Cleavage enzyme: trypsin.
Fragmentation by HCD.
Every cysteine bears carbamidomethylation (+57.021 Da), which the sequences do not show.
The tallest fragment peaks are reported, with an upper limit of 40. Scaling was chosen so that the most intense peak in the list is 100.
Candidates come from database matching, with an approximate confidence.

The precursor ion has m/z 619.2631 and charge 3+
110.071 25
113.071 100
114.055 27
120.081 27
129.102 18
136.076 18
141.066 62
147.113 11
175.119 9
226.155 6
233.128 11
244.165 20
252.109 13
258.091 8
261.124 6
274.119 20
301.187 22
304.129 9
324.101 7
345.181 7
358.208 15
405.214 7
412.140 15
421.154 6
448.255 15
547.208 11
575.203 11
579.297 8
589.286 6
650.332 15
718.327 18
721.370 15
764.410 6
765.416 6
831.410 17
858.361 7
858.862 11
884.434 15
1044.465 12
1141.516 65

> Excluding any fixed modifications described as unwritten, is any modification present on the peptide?
Yes, modified as follows: carbamylation on the N-terminus.

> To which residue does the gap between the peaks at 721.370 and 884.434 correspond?
The gap amounts to 163.064; the matching residue is tyrosine (Y) at residue mass 163.063.

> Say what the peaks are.
147.113 y1 +K, 244.165 y2 +P, 301.187 y3 +G, 448.255 y4 +F, 579.297 y5 +M, 650.332 y6 +A, 721.370 y7 +A, 884.434 y8 +Y, 1044.465 y9 +C, 1141.516 y10 +P, 858.361 y14^2+, 141.066 b1 +[Carbamyl]-P, 304.129 b2 +Y, 129.102 y1-18, 226.155 y2-18, 113.071 a1, 252.109 NH internal, 258.091 PC internal, 324.101 YC internal, 412.140 CNH internal, 421.154 PCY internal, 575.203 YCNH internal, 110.071 immonium H, 120.081 immonium F, 136.076 immonium Y, 858.862 y14^2+ 13C

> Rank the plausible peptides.
[Carbamyl]-PYCNHPCYAAMFGPK, 0.99